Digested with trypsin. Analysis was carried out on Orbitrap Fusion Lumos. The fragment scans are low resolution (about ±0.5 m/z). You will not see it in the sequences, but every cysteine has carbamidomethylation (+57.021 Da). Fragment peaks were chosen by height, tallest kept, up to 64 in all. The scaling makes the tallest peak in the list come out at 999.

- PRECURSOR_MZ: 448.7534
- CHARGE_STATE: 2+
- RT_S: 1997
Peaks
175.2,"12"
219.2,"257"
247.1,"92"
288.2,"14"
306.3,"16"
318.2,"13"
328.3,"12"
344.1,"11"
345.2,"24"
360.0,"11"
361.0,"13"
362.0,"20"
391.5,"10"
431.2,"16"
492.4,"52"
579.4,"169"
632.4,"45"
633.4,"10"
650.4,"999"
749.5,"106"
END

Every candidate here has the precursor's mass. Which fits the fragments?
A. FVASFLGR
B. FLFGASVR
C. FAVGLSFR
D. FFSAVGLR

Select A (FVASFLGR). In terms of matched b and y ions, the counts are 8 for A, 4 for B, 5 for C and 4 for D.

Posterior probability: 99%
Ion assignments: y(3) (345.2) | y(4) (492.4) | y(5) (579.4) | y(6) (650.4) | y(7) (749.5) | b(2) (247.1) | b(3) (318.2) | y(6)-H2O (632.4) | a(2) (219.2)